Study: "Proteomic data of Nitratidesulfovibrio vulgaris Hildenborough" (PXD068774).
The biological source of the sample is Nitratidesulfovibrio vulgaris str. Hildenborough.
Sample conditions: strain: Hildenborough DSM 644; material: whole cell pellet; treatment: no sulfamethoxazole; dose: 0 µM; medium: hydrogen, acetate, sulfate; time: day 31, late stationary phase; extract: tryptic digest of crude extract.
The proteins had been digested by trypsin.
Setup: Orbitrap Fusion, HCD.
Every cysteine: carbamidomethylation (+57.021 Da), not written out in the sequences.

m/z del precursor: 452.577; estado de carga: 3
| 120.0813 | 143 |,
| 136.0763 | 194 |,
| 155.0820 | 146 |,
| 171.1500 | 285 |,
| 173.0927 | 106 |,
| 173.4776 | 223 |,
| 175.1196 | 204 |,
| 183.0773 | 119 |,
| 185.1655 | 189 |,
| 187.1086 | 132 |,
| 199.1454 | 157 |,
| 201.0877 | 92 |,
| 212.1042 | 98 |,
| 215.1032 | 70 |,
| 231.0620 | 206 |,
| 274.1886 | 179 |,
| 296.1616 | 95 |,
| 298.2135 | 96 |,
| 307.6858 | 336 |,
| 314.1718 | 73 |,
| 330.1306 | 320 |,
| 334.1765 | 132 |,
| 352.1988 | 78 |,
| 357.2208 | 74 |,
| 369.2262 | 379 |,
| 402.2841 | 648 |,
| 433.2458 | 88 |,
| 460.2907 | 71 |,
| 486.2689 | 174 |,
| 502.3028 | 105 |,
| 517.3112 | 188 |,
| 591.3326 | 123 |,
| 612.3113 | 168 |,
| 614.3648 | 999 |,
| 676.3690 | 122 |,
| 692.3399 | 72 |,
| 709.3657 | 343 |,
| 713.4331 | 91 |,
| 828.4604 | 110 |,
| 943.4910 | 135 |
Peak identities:
- y3 +VRK, 402.2841
- y4 +D, 517.3112
- y5 +P, 614.3648
- y5++, 307.6858
- y6 +V, 713.4331
- y6++, 357.2208
- y7 +D, 828.4604
- y8 +D, 943.4910
- b2 +EA, 201.0877
- b3 +L, 314.1718
- b2-H2O, 183.0773
- b3-H2O, 296.1616
- a2, 173.0927
- int. VD-CO, 187.1086
- int. VD, 215.1032
- int. DD, 231.0620
- int. VDD, 330.1306
Possible sequences:
#1 EALVDDVPDVRK	99%
Monoisotopic mass: 1354.7092 Da | Share of listed intensity explained: 50% | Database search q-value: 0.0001 | Protein match: PBS lyase HEAT domain protein repeat-containing protein (DVU_2077, Q72AC0) | Position in protein: 488-499 | Organism: Nitratidesulfovibrio vulgaris | Order not fixed by the main ion series: E1-A2, V10-K12